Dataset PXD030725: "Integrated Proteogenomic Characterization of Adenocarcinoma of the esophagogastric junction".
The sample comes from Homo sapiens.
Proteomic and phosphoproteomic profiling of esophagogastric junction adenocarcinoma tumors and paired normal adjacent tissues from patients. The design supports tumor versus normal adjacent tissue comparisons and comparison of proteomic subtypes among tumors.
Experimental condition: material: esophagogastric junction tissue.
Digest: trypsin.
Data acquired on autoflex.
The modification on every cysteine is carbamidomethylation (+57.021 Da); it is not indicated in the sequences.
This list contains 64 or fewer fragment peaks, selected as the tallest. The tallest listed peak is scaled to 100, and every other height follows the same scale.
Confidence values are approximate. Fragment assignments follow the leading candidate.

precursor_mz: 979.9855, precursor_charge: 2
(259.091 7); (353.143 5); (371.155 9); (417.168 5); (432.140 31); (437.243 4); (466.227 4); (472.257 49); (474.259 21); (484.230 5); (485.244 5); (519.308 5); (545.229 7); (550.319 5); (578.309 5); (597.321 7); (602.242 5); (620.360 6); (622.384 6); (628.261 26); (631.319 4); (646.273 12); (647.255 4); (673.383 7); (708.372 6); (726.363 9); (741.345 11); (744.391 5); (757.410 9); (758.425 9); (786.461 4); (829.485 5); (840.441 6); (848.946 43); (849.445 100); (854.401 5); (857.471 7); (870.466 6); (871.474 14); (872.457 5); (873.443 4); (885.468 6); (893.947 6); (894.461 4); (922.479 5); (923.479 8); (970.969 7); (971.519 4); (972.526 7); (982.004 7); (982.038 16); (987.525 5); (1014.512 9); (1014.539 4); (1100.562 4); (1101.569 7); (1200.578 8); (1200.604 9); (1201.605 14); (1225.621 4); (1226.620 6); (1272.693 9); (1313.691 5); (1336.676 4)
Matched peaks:
* 519.31 = y5
* 620.36 = y6 +T
* 757.41 = y7 +H
* 885.47 = y8 +Q
* 1014.51 = y9 +E
* 1200.60 = y10 +W
* 1313.69 = y11 +I
* 432.14 = b3 +(+42.01)-MEE
* 545.23 = b4 +L
* 646.27 = b5 +T
* 628.26 = b5-H2O
* 741.35 = b6-H2O
* 854.40 = b14-H2O^2+
* 970.97 = parent-H2O^2+
ID: (+42.01)-MEELTIWEQHTATLSK
Conf.: near certain
Elemental formula: C86H135N21O29S
Precursor error: +5.6 ppm
Share of listed intensity explained: 23%
Bond coverage: 9 of 15
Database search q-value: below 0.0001
Taxon: Homo sapiens
Neutral mass: 1957.956 Da
Further peaks fit a co-eluting peptide: IFPGDTILETGEVIPPMK (2+), giving y4 472.26, b7 744.39, b8 857.47, y8 870.47, y9 971.52, y10 1100.56